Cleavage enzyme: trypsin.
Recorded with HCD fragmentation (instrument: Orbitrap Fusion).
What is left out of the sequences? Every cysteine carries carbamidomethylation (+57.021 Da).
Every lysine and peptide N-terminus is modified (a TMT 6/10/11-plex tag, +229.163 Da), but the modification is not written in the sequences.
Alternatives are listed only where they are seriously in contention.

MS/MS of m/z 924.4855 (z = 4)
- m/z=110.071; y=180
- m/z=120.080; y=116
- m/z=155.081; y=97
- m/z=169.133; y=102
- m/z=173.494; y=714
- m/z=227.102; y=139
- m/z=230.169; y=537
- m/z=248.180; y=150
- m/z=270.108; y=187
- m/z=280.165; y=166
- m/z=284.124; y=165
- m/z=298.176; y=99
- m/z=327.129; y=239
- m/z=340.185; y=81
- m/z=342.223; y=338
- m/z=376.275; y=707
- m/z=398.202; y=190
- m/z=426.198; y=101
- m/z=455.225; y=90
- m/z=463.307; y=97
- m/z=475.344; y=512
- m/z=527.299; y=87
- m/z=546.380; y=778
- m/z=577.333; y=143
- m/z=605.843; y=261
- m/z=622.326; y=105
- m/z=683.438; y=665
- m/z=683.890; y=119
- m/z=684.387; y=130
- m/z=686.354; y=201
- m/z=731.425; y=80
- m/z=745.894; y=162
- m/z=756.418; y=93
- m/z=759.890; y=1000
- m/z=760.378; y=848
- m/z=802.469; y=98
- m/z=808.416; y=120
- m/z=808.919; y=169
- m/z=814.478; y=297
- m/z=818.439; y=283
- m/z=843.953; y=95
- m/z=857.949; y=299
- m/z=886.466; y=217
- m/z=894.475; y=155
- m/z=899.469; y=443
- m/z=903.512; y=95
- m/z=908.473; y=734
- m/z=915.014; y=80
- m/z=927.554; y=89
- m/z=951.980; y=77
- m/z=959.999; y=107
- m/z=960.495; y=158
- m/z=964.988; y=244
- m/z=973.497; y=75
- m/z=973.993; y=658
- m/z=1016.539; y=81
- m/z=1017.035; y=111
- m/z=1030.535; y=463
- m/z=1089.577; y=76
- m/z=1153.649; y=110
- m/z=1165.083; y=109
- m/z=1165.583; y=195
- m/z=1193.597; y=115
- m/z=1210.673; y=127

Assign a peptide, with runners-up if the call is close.
SQAEDVRVEGAFPVTMLPGDGVGPELMHAVK
Confidence: 0.99

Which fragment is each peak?
759.890 [b12²⁺], 546.380 [y3], 908.473 [b15²⁺], 376.275 [y1], 683.438 [y4], 973.993 [b16²⁺], 230.169 [cleaved tag], 475.344 [y2], 1030.535 [b17²⁺], 899.469 [b15-H2O²⁺], 342.223 [y4²⁺], 857.949 [b14²⁺], 814.478 [y5], 818.439 [y14²⁺], 605.843 [y9²⁺], 964.988 [b16-H2O²⁺], 327.129 [int. PGDG], 686.354 [b11²⁺], 1165.583 [b20²⁺+i], 270.108 [int. PGD], 110.071 [immonium H], 808.919 [b13²⁺+i], 280.165 [int. PVT-H2O], 284.124 [int. GPE], 577.333 [y8²⁺], 227.102 [int. PE], 684.387 [y11²⁺+i], 1210.673 [y9], 808.416 [b13²⁺], 683.890 [y11²⁺], 120.080 [immonium F], 1193.597 [b21²⁺], 1153.649 [y8], 1165.083 [b20²⁺], 622.326 [b9²⁺], 426.198 [int. PGDGV], 298.176 [int. PVT], 155.081 [int. PG], 927.554 [y6], 340.185 [int. PEL]

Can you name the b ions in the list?
b9, b11, b12, b13, b14, b15, b16, b17, b20 and b21.

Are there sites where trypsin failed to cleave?
The peptide has 1, after R7.

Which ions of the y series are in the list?
y1, y2, y3, y4, y5, y6, y8, y9, y11 and y14.

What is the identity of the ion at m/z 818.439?
What appears at m/z 818.439 is y14²⁺, namely the last 14 residues (PGDGVGPELMHAVK), charge 2+.